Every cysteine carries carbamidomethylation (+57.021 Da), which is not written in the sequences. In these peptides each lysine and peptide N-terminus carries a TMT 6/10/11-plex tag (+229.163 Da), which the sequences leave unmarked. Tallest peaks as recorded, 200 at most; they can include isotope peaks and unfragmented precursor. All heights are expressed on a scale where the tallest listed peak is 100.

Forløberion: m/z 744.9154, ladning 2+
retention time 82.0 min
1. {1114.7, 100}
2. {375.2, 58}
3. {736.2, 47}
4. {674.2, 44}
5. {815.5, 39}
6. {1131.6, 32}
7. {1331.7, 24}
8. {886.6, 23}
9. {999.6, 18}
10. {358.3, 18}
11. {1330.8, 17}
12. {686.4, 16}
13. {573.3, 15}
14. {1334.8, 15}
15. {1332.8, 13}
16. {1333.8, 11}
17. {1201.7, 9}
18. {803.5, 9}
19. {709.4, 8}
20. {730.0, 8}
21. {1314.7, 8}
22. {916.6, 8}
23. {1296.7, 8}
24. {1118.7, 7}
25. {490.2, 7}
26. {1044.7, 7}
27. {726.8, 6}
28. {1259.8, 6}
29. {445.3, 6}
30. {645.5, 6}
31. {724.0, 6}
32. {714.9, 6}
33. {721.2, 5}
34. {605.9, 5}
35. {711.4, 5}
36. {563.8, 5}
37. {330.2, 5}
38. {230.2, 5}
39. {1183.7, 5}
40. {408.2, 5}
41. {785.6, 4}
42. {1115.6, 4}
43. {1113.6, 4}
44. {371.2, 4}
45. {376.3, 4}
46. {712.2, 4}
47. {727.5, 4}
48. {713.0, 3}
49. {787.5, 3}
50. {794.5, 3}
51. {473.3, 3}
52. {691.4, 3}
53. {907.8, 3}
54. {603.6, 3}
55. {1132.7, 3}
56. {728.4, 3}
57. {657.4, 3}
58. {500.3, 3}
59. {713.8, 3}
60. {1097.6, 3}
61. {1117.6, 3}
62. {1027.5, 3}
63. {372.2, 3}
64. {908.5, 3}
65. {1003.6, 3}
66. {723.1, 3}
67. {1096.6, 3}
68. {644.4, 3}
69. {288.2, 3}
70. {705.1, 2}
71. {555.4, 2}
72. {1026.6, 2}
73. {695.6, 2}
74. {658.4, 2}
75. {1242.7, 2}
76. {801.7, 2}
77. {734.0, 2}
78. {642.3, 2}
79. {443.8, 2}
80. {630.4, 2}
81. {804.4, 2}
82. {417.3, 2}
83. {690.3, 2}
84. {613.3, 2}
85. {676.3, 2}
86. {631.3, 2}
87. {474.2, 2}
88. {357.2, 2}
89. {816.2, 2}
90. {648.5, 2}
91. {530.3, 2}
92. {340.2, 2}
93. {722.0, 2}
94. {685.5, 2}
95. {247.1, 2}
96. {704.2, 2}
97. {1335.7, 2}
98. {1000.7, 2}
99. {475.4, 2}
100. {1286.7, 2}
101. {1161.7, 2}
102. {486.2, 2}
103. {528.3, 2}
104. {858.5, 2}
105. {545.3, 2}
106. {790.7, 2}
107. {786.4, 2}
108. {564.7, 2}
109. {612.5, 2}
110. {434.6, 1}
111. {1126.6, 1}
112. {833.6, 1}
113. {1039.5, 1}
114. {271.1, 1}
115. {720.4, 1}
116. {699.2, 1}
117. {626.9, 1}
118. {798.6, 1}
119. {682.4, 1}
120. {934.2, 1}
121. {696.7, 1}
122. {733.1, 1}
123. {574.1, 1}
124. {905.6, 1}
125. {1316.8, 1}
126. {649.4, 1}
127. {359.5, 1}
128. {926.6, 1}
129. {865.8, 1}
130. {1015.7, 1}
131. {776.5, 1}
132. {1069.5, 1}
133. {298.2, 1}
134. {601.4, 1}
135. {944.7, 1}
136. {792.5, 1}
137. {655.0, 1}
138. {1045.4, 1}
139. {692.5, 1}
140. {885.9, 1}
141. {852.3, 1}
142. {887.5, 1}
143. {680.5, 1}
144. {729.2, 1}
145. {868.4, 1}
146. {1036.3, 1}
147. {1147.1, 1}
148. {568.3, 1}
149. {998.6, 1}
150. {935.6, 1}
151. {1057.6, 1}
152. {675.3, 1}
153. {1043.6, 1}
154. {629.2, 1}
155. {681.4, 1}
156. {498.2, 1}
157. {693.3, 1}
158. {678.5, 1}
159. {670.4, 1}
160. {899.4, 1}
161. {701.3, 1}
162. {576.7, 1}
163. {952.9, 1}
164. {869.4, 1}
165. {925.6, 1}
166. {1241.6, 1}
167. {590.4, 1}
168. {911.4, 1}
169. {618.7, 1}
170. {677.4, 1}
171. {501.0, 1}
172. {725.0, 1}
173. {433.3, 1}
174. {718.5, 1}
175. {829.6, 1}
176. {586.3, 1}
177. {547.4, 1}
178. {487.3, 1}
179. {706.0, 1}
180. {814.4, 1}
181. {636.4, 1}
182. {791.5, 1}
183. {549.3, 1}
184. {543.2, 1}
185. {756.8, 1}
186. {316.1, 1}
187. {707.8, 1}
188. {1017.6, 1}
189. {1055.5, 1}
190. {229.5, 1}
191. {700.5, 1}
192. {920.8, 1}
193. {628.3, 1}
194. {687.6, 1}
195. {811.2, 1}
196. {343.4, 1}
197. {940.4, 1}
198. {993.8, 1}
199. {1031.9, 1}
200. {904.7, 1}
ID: QSQLEALDSLR, probability 99%
Mods: only the fixed ones | Calculated monoisotopic mass: 1487.8147 Da | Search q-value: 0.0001 | Protein: Protein strawberry notch homolog 2 (SBNO2, Q9Y2G9) | Species: Homo sapiens | Measured neutral mass: 1487.816 Da
Peak assignments: y2 288.2 | y3 375.2 | y4 490.2 | y6 674.2 | y7 803.5 | y8 916.6 | y9 1044.7 | y10 1131.6 | b1 358.3 | b2 445.3 | b3 573.3 | b4 686.4 | b5 815.5 | b6 886.6 | b7 999.6 | b8 1114.7 | b9 1201.7 | b10 1314.7 | y4-NH3 473.3 | y6-NH3 657.4 | y9-H2O 1026.6 | y9-NH3 1027.5 | y10-H2O 1113.6 | b3-H2O 555.4 | b8-H2O 1096.6 | b8-NH3 1097.6 | b9-H2O 1183.7 | b10-H2O 1296.7 | a1 330.2 | a2 417.3 | a5 787.5 | precursor-H2O^2+ 736.2 | b1 13C 359.5 | y3 13C 376.3 | b3 13C 574.1 | y6 13C 675.3 | b4 13C 687.6 | y7 13C 804.4 | b6 13C 887.5 | b7 13C 1000.7 | b8 13C 1115.6 | y10 13C 1132.7

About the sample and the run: Sample source (organism): Homo sapiens. Recorded for this sample: run type: fraction series; strain: Jurkat; material: cells; health: T-cell acute lymphoblastic leukemia cell line; time: 4 hours; tmt channels: vehicle (DMSO) x3, ALV1 1 µM, ALV2 1 µM; fraction: 11. enzyme=trypsin. MS instrument: Orbitrap Fusion Lumos | fragmentation: CID. MS2 resolution: low (0.5 m/z tolerance).